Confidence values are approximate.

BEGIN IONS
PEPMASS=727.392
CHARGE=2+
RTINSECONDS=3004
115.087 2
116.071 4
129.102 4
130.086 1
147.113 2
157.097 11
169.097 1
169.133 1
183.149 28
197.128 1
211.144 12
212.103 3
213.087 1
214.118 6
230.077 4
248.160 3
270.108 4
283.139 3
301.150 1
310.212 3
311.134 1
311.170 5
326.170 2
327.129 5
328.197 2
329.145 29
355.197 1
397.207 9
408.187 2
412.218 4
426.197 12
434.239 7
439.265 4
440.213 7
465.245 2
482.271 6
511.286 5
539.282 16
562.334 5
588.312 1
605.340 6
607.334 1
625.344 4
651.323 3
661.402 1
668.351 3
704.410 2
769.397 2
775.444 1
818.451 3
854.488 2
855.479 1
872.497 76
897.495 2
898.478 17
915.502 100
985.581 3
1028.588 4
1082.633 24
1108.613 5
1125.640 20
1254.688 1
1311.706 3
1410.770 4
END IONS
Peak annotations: 147.113 y1, 248.160 y2, 434.239 y3, 605.340 y4, 704.410 y5, 818.451 y6, 915.502 y7, 1028.588 y8, 1125.640 y9, 157.097 b2, 214.118 b3, 329.145 b4, 426.197 b5, 539.282 b6, 130.086 y1-NH3, 588.312 y4-NH3, 897.495 y7-H2O, 898.478 y7-NH3, 1108.613 y9-NH3, 311.134 b4-H2O, 408.187 b5-H2O, 129.102 a2, 301.150 a4, 511.286 a6, 183.149 internal PI-CO, 211.144 internal PI, 212.103 internal PN, 213.087 internal DP, 230.077 internal GGD, 270.108 internal GDP, 311.170 internal PNV, 326.170 internal DPI, 327.129 internal GGDP, 482.271 internal PNVK(+43.01), 668.351 internal PNVK(+43.01)W, 769.397 internal PNVK(+43.01)WT
Candidate peptides: {"VGGDPIPNVK(+43.01)WTK": "highly likely"}
Formula: C66H104N18O19; Bond coverage: 11 of 12; Protein: Titin (Ttn, A2ASS6); Neutral mass: 1452.769 Da; Order not fixed by the main ion series: V1-G2

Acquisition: The sample comes from Mus musculus. The sample: genotype: PABPN1 knockdown (shRNA); extract: acetyl-lysine peptide enrichment. The proteins underwent trypsin digestion. Spectra were acquired on Q Exactive.